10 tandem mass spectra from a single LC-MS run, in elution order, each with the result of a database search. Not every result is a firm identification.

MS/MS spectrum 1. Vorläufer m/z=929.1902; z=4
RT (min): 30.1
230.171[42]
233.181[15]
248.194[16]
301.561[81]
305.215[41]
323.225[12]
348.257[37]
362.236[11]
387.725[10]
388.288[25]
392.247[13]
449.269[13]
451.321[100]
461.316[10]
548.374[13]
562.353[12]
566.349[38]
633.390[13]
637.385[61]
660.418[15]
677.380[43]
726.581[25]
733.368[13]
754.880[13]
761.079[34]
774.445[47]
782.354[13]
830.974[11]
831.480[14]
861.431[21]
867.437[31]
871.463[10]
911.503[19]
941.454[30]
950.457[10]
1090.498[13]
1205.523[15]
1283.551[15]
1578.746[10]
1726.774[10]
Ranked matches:
- (tmtpro)-GSLDS(ph)DNDDEK(tmtpro)DPQHSSNATHHADK(tmtpro) as its M+1 isotope | firm, 99%
Calculated mass: 3711.7220 Da
Species: Mus musculus
Measured neutral mass: 3712.732 Da (M+1 peak)
Peaks accounted for: 451.321 y(1)+ +K(tmtpro); 566.349 y(2)+ +D; 637.385 y(3)+ +A; 774.445 y(4)+ +H; 387.725 y(4)++; 911.503 y(5)+ +H; 754.880 y(11)++; 867.437 y(13)++ +PQ; 362.236 b(1)+ +(tmtpro)-G; 449.269 b(2)+ +S; 562.353 b(3)+ +L; 677.380 b(4)+ +D; 861.431 b(6)-H3PO4+; 1090.498 b(8)-H3PO4+; 1205.523 b(9)-H3PO4+; 941.454 b(12)-H3PO4++; 305.215 cleaved tag

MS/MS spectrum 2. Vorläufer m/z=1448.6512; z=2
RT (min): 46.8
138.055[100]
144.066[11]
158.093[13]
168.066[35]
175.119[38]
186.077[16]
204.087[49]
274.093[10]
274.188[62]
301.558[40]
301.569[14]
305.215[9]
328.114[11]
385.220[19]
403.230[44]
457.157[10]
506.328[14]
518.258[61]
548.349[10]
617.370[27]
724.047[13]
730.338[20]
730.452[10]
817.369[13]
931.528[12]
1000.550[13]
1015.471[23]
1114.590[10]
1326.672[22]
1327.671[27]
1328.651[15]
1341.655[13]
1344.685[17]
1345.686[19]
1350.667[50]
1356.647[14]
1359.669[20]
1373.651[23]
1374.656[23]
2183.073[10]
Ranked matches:
- (tmtpro)-SRS(ph)LSNSNPDISGT(ph)PTSPDDEVR as its M+1 isotope | tentative, 45%
- (tmtpro)-SRS(ph)LSNSNPDIS(ph)GTPTSPDDEVR as its M+1 isotope | speculative, 20%
- (tmtpro)-SRSLS(ph)NSNPDISGT(ph)PTSPDDEVR as its M+1 isotope | speculative, 5%
- (tmtpro)-SRS(ph)LSNS(ph)NPDISGTPTSPDDEVR as its M+1 isotope | speculative, 5%
Measured neutral mass: 2895.288 Da (M+1 peak)
Peaks accounted for for the first candidate: 175.119 y(1)+ +R; 274.188 y(2)+ +V; 403.230 y(3)+ +E; 518.258 y(4)+ +D; 730.338 y(6)+ +PD; 817.369 y(7)+ +S; 1015.471 y(9)+ +PT; 548.349 b(2)+ +(tmtpro)-SR; 158.093 y(1)-NH3+; 385.220 y(3)-H2O+; 617.370 b(3)-H3PO4+; 730.452 b(4)-H3PO4+; 931.528 b(6)-H3PO4+; 1344.685 b(10)-H3PO4+; 328.114 int. PDD; 457.157 int. PDDE; 305.215 cleaved tag; 1345.686 b(10)-H3PO4+ isotope

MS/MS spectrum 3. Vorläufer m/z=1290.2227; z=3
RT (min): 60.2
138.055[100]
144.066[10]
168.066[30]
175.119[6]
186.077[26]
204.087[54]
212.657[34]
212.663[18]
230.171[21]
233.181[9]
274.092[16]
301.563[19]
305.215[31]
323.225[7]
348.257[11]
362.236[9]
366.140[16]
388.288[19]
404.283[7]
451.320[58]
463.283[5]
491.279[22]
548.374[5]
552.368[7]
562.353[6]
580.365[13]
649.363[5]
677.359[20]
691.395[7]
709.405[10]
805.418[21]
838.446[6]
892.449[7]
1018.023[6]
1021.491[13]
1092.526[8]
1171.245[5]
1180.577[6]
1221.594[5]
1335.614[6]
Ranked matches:
- (tmtpro)-GEWQSEAQDTM(ox)K(tmtpro)T(ph)GS(ph)S(ph)TNNNEEEK(tmtpro) | speculative, 15%
- (tmtpro)-GEWQSEAQDTM(ox)K(tmtpro)TGS(ph)S(ph)T(ph)NNNEEEK(tmtpro) | speculative, 10%
- (tmtpro)-GEWQSEAQDT(ph)M(ox)K(tmtpro)TGS(ph)S(ph)TNNNEEEK(tmtpro) | speculative, 10%
- (tmtpro)-GEWQSEAQDT(ph)M(ox)K(tmtpro)T(ph)GS(ph)STNNNEEEK(tmtpro) | speculative, 10%
Measured neutral mass: 3867.646 Da
Peaks accounted for for the first candidate: 451.320 y(1)+ +K(tmtpro); 580.365 y(2)+ +E; 709.405 y(3)+ +E; 838.446 y(4)+ +E; 1180.577 y(7)+ +NNN; 362.236 b(1)+ +(tmtpro)-G; 491.279 b(2)+ +E; 677.359 b(3)+ +W; 805.418 b(4)+ +Q; 892.449 b(5)+ +S; 1021.491 b(6)+ +E; 1092.526 b(7)+ +A; 1335.614 b(9)+ +QD; 562.353 y(2)-H2O+; 691.395 y(3)-H2O+; 463.283 a(2)+; 649.363 a(3)+; 305.215 cleaved tag

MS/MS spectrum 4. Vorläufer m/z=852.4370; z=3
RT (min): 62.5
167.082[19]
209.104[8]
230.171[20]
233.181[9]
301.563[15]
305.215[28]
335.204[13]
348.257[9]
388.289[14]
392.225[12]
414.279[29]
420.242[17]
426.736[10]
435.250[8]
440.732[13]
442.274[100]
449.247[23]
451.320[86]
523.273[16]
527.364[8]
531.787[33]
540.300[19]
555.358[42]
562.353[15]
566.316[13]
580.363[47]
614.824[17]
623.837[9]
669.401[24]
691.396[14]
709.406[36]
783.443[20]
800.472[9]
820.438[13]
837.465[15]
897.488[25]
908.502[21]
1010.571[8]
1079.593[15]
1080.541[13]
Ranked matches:
- (tmtpro)-HINNNLS(ph)PSLGDAQEEK(tmtpro) as its M+1 isotope | firm, 98%
Calculated mass: 2553.2721 Da
Species: Mus musculus
Measured neutral mass: 2554.289 Da (M+1 peak)
Peaks accounted for: 451.320 y(1)+ +K(tmtpro); 580.363 y(2)+ +E; 709.406 y(3)+ +E; 837.465 y(4)+ +Q; 908.502 y(5)+ +A; 1080.541 y(7)+ +GD; 442.274 b(1)+ +(tmtpro)-H; 555.358 b(2)+ +I; 669.401 b(3)+ +N; 335.204 b(3)++; 783.443 b(4)+ +N; 392.225 b(4)++; 897.488 b(5)+ +N; 449.247 b(5)++; 1010.571 b(6)+ +L; 562.353 y(2)-H2O+; 691.396 y(3)-H2O+; 820.438 y(4)-NH3+; 440.732 b(5)-NH3++; 1079.593 b(7)-H3PO4+; 540.300 b(7)-H3PO4++; 414.279 a(1)+; 527.364 a(2)+; 305.215 cleaved tag

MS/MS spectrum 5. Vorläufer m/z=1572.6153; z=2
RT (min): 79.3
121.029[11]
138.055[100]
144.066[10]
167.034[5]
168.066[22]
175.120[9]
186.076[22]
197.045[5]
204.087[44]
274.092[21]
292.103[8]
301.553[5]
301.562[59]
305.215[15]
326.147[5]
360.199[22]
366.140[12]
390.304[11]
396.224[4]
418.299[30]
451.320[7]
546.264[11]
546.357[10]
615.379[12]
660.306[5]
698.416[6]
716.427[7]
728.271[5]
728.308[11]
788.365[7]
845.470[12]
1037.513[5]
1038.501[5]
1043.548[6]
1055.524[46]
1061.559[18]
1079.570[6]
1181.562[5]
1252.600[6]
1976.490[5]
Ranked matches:
- (tmtpro)-LQS(ph)TEFSPS(ph)GS(ph)EAGS(ph)PGLQNGEGQR | fair, 65%
- (tmtpro)-LQST(ph)EFSPS(ph)GS(ph)EAGS(ph)PGLQNGEGQR | speculative, 10%
- (tmtpro)-LQS(ph)TEFS(ph)PSGS(ph)EAGS(ph)PGLQNGEGQR | speculative, 10%
- (tmtpro)-LQS(ph)TEFS(ph)PS(ph)GSEAGS(ph)PGLQNGEGQR | speculative, 5%
Species: Mus musculus
Measured neutral mass: 3143.216 Da
Peaks accounted for for the first candidate: 175.120 y(1)+ +R; 360.199 y(3)+ +GQ; 546.264 y(5)+ +GE; 660.306 y(6)+ +N; 788.365 y(7)+ +Q; 1055.524 y(10)+ +PGL; 418.299 b(1)+ +(tmtpro)-L; 546.357 b(2)+ +Q; 1037.513 y(10)-H2O+; 1038.501 y(10)-NH3+; 1181.562 y(12)-H3PO4+; 1252.600 y(13)-H3PO4+; 615.379 b(3)-H3PO4+; 716.427 b(4)-H3PO4+; 845.470 b(5)-H3PO4+; 1079.570 b(7)-H3PO4+; 390.304 a(1)+; 396.224 int. PGLQ; 305.215 cleaved tag

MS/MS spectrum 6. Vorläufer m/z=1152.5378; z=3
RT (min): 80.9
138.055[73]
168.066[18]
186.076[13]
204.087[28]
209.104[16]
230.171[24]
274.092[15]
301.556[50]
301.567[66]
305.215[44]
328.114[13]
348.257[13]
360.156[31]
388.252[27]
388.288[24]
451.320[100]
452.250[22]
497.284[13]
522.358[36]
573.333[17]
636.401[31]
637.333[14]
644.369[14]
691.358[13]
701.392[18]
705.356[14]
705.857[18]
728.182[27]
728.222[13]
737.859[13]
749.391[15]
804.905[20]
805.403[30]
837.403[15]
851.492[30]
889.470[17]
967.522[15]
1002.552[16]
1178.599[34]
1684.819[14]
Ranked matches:
- (tmtpro)-M(ox)GQAGS(ph)TISNSHAQPFDFPDDSQNAK(tmtpro) as its M+1 isotope | tentative, 45%
- (tmtpro)-M(ox)GQAGST(ph)ISNSHAQPFDFPDDSQNAK(tmtpro) as its M+1 isotope | speculative, 20%
- (tmtpro)-M(ox)GQAGSTIS(ph)NSHAQPFDFPDDSQNAK(tmtpro) as its M+1 isotope | speculative, 10%
- (tmtpro)-M(ox)GQAGSTISNS(ph)HAQPFDFPDDSQNAK(tmtpro) as its M+1 isotope | speculative, 10%
Species: Mus musculus
Measured neutral mass: 3454.592 Da (M+1 peak)
Peaks accounted for for the first candidate: 451.320 y(1)+ +K(tmtpro); 522.358 y(2)+ +A; 636.401 y(3)+ +N; 851.492 y(5)+ +SQ; 1178.599 y(8)+ +PDD; 1684.819 y(12)+; 452.250 b(1)+ +(tmtpro)-M(ox); 637.333 b(3)+ +GQ; 573.333 b(3)-CH4SO+; 644.369 b(4)-CH4SO+; 701.392 b(5)-CH4SO+; 328.114 int. PDD; 360.156 int. PFD; 305.215 cleaved tag

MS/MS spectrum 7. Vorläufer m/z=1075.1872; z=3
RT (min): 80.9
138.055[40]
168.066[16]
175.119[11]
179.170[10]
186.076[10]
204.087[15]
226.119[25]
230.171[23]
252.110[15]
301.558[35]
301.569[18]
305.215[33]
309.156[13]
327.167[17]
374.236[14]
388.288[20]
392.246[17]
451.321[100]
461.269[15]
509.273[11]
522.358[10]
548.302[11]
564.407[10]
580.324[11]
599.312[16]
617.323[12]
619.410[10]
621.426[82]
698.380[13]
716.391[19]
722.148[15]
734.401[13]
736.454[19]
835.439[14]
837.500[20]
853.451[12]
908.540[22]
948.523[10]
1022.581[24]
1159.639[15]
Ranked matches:
- (tmtpro)-SS(ph)SSVHLM(ox)EPQT(ph)TVVHNATDGIK(tmtpro) as its M+1 isotope | speculative, 20%
- (tmtpro)-SS(ph)SSVHLM(ox)EPQTT(ph)VVHNATDGIK(tmtpro) as its M+1 isotope | speculative, 15%
- (tmtpro)-SSS(ph)SVHLM(ox)EPQT(ph)TVVHNATDGIK(tmtpro) as its M+1 isotope | speculative, 15%
- (tmtpro)-SSS(ph)SVHLM(ox)EPQTT(ph)VVHNATDGIK(tmtpro) as its M+1 isotope | speculative, 15%
Measured neutral mass: 3222.540 Da (M+1 peak)
Peaks accounted for for the first candidate: 451.321 y(1)+ +K(tmtpro); 564.407 y(2)+ +I; 621.426 y(3)+ +G; 736.454 y(4)+ +D; 837.500 y(5)+ +T; 908.540 y(6)+ +A; 1022.581 y(7)+ +N; 1159.639 y(8)+ +H; 580.324 y(8)++; 392.246 b(1)+ +(tmtpro)-S; 461.269 b(2)-H3PO4+; 548.302 b(3)-H3PO4+; 734.401 b(5)-H3PO4+; 226.119 int. PQ; 252.110 int. HN; 305.215 cleaved tag

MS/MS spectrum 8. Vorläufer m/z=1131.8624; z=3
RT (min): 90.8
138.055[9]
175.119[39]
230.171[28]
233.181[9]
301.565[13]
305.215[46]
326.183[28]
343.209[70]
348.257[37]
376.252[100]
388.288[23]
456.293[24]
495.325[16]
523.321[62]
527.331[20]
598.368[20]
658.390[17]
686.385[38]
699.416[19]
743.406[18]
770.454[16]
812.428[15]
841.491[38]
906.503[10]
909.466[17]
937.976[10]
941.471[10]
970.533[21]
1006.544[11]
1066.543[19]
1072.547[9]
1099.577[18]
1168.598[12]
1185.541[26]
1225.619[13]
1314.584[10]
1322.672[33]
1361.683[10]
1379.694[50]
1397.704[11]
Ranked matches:
- (tmtpro)-AFYGS(ph)EEDEAK(tmtpro)GPGS(ph)EEAATAALPAR as its M+1 isotope | firm, 99%
Calculated mass: 3391.5508 Da
Species: Mus musculus
Measured neutral mass: 3392.565 Da (M+1 peak)
Peaks accounted for: 175.119 y(1)+ +R; 343.209 y(3)+ +PA; 456.293 y(4)+ +L; 527.331 y(5)+ +A; 598.368 y(6)+ +A; 699.416 y(7)+ +T; 770.454 y(8)+ +A; 841.491 y(9)+ +A; 970.533 y(10)+ +E; 1099.577 y(11)+ +E; 376.252 b(1)+ +(tmtpro)-A; 523.321 b(2)+ +F; 686.385 b(3)+ +Y; 743.406 b(4)+ +G; 326.183 y(3)-NH3+; 1168.598 y(12)-H3PO4+; 1225.619 y(13)-H3PO4+; 1322.672 y(14)-H3PO4+; 1379.694 y(15)-H3PO4+; 906.503 y(16)-H3PO4++; 1006.544 y(18)-H3PO4++; 812.428 b(5)-H3PO4+; 941.471 b(6)-H3PO4+; 1185.541 b(8)-H3PO4+; 1314.584 b(9)-H3PO4+; 909.466 b(11)-H3PO4++; 937.976 b(12)-H3PO4++; 348.257 a(1)+; 495.325 a(2)+; 658.390 a(3)+; 305.215 cleaved tag

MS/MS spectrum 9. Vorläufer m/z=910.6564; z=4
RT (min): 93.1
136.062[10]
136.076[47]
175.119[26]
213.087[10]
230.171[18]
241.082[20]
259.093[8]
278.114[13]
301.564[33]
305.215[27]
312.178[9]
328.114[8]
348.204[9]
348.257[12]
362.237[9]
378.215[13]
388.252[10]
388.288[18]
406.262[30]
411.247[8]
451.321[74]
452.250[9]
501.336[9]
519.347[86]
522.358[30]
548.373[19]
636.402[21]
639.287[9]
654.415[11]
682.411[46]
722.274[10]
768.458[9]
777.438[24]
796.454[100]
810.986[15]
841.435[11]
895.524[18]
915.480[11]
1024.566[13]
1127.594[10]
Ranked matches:
- (tmtpro)-TLYNVEEEDNTPSTHFS(ph)PPSS(ph)PSM(ox)VVHR as its M+2 isotope | speculative, 20%
- (tmtpro)-TLYNVEEEDNT(ph)PSTHFSPPSS(ph)PSM(ox)VVHR as its M+2 isotope | speculative, 15%
- (tmtpro)-TLYNVEEEDNT(ph)PSTHFS(ph)PPSSPSM(ox)VVHR as its M+2 isotope | speculative, 10%
- (tmtpro)-TLYNVEEEDNTPSTHFSPPS(ph)S(ph)PSM(ox)VVHR as its M+2 isotope | speculative, 5%
Measured neutral mass: 3638.596 Da (M+2 peak)
Peaks accounted for for the first candidate: 175.119 y(1)+ +R; 312.178 y(2)+ +H; 411.247 y(3)+ +V; 841.435 y(7)+; 406.262 b(1)+ +(tmtpro)-T; 519.347 b(2)+ +L; 682.411 b(3)+ +Y; 796.454 b(4)+ +N; 895.524 b(5)+ +V; 1024.566 b(6)+ +E; 777.438 y(7)-CH4SO+; 501.336 b(2)-H2O+; 654.415 a(3)+; 768.458 a(4)+; 241.082 int. EE-H2O; 259.093 int. EE; 278.114 int. YN; 136.076 Y immonium; 305.215 cleaved tag

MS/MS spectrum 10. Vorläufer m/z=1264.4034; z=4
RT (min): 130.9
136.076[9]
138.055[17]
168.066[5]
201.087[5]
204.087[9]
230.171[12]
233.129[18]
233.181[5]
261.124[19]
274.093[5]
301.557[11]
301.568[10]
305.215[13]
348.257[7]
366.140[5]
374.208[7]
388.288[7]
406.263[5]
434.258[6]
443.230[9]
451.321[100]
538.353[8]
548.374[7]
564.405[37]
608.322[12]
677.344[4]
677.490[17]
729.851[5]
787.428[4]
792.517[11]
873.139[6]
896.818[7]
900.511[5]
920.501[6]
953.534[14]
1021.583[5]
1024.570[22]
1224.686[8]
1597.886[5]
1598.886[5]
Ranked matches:
- [+304.2071]-TSDS[+79.9663]K[+304.2071]EEIK[+304.2071]EPESFNAAAQEAEAPYISIAC[+58.0055]DLIK[+304.2071] as its M+2 isotope | fair, 75%
- [+304.2071]-TSDS[+79.9663]K[+304.2071]EEIK[+304.2071]EPESFN[+0.9840]AAAQEAEAPYISIAC[+58.0055]DLIK[+304.2071] as its M+1 isotope | speculative, 5%
Measured neutral mass: 5053.584 Da (M+2 peak)
Peaks accounted for for the first candidate: 451.321 y(1)+ +K[+304.2071]; 564.405 y(2)+ +I; 677.490 y(3)+ +L; 792.517 y(4)+ +D; 953.534 y(5)+ +C[+58.0055]; 1024.570 y(6)+ +A; 1224.686 y(8)+ +SI; 1597.886 y(11)+ +PYI; 406.263 b(1)+ +[+304.2071]-T; 608.322 b(3)+ +SD; 677.344 b(4)-H3PO4+; 1021.583 b(10)-H3PO4++; 201.087 int. EA; 233.129 int. PY-CO; 261.124 int. PY; 374.208 int. PYI; 136.076 Y immonium; 305.215 cleaved tag; 1598.886 y(11)+ isotope

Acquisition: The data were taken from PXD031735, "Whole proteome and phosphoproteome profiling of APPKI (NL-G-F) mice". The sample originates from Mus musculus. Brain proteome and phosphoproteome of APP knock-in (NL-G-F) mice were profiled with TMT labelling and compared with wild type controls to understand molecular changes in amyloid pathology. Recorded for this sample: material: brain. Protein cleavage by trypsin. Tandem mass spectra were obtained on Q Exactive HF by means of HCD fragmentation.